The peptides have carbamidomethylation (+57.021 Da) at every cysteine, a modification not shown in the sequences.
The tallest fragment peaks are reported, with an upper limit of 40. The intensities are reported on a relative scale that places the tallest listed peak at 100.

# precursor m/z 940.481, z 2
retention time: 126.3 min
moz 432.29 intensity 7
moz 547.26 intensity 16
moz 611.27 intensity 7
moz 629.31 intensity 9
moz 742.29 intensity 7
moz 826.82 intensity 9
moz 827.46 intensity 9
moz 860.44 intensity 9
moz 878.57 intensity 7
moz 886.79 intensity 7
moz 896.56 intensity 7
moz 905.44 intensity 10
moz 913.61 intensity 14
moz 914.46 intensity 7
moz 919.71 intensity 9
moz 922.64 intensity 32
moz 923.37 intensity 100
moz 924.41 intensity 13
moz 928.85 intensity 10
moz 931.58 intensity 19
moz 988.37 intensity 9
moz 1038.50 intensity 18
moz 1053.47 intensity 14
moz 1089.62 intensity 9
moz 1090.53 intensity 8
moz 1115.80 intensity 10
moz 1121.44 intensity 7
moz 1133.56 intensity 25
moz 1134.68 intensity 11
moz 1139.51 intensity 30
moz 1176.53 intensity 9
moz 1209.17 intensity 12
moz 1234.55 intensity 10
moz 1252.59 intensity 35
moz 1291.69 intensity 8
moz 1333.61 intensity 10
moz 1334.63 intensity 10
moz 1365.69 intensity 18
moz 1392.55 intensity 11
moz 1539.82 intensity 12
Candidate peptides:
1) NLLFTDSTQTLVDVGEK - 0.99
Molecular formula: C82H134N20O30 | Theoretical neutral mass: 1878.9575 Da | Bonds covered: 12 of 16 | Neutral mass: 1878.947 Da | Residues whose order the peaks leave open: N1-L2, V14-K17
Peak labels:
432.29 y4
547.26 y5
860.44 y8
988.37 y9
1089.62 y10
1176.53 y11
1291.69 y12
1392.55 y13
1539.82 y14
826.82 y15^2
1121.44 b10
1234.55 b11
1333.61 b12
629.31 y6-17
742.29 y7-17
931.58 prec-18^2
1090.53 y10 isotope
1334.63 b12 isotope

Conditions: The sample under study is from Magallana gigas. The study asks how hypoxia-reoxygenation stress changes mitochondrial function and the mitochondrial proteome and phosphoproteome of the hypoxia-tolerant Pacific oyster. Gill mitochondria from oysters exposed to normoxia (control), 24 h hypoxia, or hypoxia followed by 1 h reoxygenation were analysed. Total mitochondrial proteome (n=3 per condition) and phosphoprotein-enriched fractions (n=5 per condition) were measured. Conditions of this sample: material: gill mitochondria; extract: phosphoprotein-enriched mitochondrial proteins. The peptides come from proteins digested with trypsin. Fragmented by CID. MS2 resolution: low (0.5 m/z tolerance).